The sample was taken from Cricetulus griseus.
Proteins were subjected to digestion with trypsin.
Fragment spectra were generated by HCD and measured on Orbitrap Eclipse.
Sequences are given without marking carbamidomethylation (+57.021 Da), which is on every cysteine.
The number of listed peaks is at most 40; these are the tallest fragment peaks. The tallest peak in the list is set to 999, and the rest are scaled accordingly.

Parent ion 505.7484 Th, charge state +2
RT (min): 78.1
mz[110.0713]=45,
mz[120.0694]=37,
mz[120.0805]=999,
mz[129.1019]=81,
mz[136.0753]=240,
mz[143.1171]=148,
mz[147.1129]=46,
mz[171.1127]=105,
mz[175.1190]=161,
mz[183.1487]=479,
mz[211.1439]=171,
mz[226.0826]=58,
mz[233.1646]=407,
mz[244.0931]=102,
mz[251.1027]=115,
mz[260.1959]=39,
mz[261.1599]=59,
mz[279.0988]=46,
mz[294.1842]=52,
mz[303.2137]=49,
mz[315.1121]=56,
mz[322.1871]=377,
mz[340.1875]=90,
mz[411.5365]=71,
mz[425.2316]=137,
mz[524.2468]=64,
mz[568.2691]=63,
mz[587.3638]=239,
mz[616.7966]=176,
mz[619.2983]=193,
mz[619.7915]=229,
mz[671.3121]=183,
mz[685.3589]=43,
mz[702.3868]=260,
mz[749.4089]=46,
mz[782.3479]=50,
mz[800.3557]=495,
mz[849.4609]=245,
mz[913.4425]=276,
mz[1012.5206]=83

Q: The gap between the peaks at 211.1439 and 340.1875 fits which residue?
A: Observed difference: 129.0436. Matching residue: glutamate (E). Residue mass: 129.0426.

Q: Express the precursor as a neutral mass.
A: Take the m/z, subtract 1.00728, multiply what remains by 2, and you get 1009.482 Da.

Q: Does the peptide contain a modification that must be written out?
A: No, nothing to report.

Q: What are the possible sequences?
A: PLEFSDFR 0.99

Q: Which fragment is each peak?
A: [(120.08, "imm. F"), (175.12, "y1+"), (183.15, "a2+"), (211.14, "b2+"), (322.19, "y2+"), (340.19, "b3+"), (524.25, "y4+"), (671.31, "y5+"), (782.35, "y6-H2O+"), (800.36, "y6+"), (913.44, "y7+")]

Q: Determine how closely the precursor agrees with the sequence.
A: Theoretical m/z 505.7507; mass error -4.6 ppm.

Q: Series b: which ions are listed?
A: b2 and b3.